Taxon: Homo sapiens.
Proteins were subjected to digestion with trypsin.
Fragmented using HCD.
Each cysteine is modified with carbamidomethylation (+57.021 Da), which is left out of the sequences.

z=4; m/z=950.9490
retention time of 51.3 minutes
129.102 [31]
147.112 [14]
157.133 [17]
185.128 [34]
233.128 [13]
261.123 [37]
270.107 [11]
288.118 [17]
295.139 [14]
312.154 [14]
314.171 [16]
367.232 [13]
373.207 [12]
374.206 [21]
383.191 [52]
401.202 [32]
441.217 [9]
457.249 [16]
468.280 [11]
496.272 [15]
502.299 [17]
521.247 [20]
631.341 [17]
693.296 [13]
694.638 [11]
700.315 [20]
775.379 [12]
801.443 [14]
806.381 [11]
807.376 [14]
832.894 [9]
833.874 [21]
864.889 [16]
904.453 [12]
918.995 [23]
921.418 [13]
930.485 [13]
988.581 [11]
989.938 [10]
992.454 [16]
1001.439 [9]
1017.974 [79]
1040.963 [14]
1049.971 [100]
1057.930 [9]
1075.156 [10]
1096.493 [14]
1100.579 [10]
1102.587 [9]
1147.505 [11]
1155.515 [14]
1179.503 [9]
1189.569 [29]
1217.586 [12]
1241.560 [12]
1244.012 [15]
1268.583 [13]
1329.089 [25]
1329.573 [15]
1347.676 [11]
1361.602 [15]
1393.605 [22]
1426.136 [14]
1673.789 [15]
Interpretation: IAESIPYLKEGIESGDPGTDDGRFYFHLGDAM[Oxidation]QR [0.90]
Mods: oxidation on M32; Error: -3.1 ppm; Intensity explained: 68%; Cleavages seen: 15 of 33; From protein: Aspartyl/asparaginyl beta-hydroxylase (ASPH, Q12797); Species: Homo sapiens; Residues the ladder does not order: I1-A2, P6-K9, G11-I12, S14-D16, G18-D20, G22-H27, G29-D30, A31-R34
Assigned peaks: 1049.971 (y(18)++), 1017.974 (y(18)-CH4SO++), 383.191 (b(4)-H2O), 261.123 (internal-PY), 185.128 (b(2)), 401.202 (b(4)), 1189.569 (y(10)-CH4SO), 1329.089 (y(24)++), 1393.605 (y(25)++), 374.206 (internal-IPY), 700.315 (y(18)+++), 521.247 (y(4)), 157.133 (a(2)), 631.341 (internal-PYLKE), 288.118 (internal-AES), 502.299 (internal-PYLK), 992.454 (y(17)-H2O++), 457.249 (y(4)-CH4SO), 314.171 (b(3)), 864.889 (y(14)++), 1244.012 (y(22)++), 496.272 (b(5)-H2O), 1361.602 (y(25)-CH4SO++), 1040.963 (y(18)-H2O++), 807.376 (y(13)++), 1096.493 (y(29)+++), 693.296 (y(6)), 233.128 (internal-PY-CO), 775.379 (y(13)-CH4SO++), 373.207 (a(4)), 270.107 (internal-GDP), 1147.505 (y(21)-CH4SO++), 806.381 (y(7)), 1179.503 (y(21)++), 832.894 (y(14)-CH4SO++), 1001.439 (y(17)++)